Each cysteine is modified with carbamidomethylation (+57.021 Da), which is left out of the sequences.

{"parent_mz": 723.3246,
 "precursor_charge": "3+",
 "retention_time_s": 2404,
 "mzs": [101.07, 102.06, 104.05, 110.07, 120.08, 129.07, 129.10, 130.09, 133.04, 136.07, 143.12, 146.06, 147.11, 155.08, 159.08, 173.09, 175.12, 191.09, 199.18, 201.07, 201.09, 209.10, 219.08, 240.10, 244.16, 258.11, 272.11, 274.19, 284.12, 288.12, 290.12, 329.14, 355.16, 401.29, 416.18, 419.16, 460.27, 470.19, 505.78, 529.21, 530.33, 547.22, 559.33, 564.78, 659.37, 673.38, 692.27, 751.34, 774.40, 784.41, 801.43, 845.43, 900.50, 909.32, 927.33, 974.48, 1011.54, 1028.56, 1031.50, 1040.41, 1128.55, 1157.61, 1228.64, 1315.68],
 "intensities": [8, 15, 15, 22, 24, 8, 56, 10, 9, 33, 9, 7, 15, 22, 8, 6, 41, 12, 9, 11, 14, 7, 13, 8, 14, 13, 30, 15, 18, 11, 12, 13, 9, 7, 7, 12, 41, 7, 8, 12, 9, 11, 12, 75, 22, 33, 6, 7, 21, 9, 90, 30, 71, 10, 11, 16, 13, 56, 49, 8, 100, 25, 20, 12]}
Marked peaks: {"175.12": "y1 +R", "401.29": "y3 +LL", "530.33": "y4 +E", "659.37": "y5 +E", "774.40": "y6 +D", "845.43": "y7 +A", "974.48": "y8 +E", "1031.50": "y9 +G", "1128.55": "y10 +P", "564.78": "y10++", "547.22": "b4", "927.33": "b7 +YCG", "1040.41": "b8 +I", "529.21": "b4-H2O", "692.27": "b5-H2O", "909.32": "b7-H2O", "102.06": "a1", "240.10": "internal GEA-H2O", "258.11": "internal GEA", "284.12": "internal PGE", "355.16": "internal PGEA", "470.19": "internal PGEAD", "133.04": "immonium C(cam)", "136.07": "immonium Y"}
Best hit: ECKEYCGIPGEADEELLR
Posterior probability: 0.99
Elemental formula: C90H142N24O34S2
Precursor mass error: -1.9 ppm
Intensity explained: 41%
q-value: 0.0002
Order taken from the database: E1-E4, Y5-G7
Likely also present: MSAEQVQNVWVR, charge 2, m/z 723.86; its peaks: b2 219.08, y2 274.19, b3 290.12, b4 419.16, y3 460.27, y4 559.33, y5 673.38, y6 801.43, y7 900.50, y8 1028.56, y9 1157.61, y10 1228.64, y11 1315.68

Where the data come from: Proteins were cut into peptides with trypsin. Spectra were acquired on Q Exactive HF-X.